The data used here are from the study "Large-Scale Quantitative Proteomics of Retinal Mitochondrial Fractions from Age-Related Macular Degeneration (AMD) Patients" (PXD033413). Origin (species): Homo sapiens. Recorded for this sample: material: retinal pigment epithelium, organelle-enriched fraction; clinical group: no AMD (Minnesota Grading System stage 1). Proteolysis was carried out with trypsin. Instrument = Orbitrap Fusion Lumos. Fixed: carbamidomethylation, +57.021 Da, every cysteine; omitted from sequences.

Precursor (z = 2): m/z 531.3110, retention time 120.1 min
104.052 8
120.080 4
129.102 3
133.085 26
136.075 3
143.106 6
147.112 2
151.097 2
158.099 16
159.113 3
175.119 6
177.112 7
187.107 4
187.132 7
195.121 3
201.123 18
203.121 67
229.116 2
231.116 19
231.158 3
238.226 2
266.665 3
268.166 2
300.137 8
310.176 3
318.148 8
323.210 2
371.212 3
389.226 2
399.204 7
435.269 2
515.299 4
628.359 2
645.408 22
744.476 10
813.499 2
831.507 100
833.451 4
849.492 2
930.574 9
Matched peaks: 831.507 y7, 203.121 a2, 645.408 y5, 231.116 b2, 744.476 y6, 930.574 y8, 318.148 b3, 104.052 immonium M, 300.137 b3-H2O, 399.204 b4-H2O, 175.119 y1, 515.299 y4-NH3, 187.107 internal VS, 120.080 immonium F, 266.665 y4++, 159.113 internal VS-CO, 435.269 y3, 323.210 y5++, 813.499 y7-H2O
Top hit: MVSVLPIFR 99%
PTMs: none
Theoretical neutral mass: 1060.6103 Da
Precursor mass error: -2.7 ppm
Bonds covered: 7 of 8
Protein match: NHL repeat-containing protein 2 (NHLRC2, Q8NBF2)
Location: 565-573
Organism: Homo sapiens
Order not fixed by the main ion series: I7-F8